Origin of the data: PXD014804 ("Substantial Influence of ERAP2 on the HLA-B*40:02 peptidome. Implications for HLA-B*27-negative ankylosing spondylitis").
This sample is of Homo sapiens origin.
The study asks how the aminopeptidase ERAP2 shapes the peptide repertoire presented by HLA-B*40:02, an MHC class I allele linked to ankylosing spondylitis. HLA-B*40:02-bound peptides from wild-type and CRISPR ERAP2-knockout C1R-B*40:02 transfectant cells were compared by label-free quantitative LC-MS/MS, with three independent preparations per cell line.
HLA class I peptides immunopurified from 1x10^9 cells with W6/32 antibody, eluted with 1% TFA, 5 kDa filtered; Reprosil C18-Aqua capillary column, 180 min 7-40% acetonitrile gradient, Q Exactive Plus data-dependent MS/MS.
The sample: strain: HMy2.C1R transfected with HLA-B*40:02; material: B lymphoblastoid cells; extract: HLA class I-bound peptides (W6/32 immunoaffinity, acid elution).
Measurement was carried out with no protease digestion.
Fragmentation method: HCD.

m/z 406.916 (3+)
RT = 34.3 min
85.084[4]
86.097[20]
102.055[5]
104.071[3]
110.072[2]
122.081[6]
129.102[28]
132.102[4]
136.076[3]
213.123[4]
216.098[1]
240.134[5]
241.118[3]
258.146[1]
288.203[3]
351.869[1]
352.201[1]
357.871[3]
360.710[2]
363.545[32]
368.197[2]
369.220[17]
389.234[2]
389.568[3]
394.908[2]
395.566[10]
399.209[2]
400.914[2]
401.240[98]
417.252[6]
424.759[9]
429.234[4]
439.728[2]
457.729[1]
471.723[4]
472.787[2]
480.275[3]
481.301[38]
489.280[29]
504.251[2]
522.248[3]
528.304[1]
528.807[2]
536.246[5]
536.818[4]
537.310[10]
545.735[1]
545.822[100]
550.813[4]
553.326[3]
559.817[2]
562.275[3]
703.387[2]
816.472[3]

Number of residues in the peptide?
Peptide length = 9 residues.

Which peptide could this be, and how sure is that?
KEKLFRERL, confident

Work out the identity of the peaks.
545.822 -> y8^2 | 401.240 -> prec-NH3^3 | 481.301 -> y7^2 | 86.097 -> immonium L/I | 537.310 -> y8-NH3^2 | 102.055 -> immonium E | 240.134 -> b2-H2O | 132.102 -> y1 | 536.818 -> y8-H2O^2 | 241.118 -> b2-NH3 | 288.203 -> y2 | 816.472 -> y6-NH3 | 703.387 -> y5-NH3 | 472.787 -> y7-NH3^2 | 400.914 -> prec-H2O^3 | 360.710 -> y5^2 | 352.201 -> y5-NH3^2 | 258.146 -> b2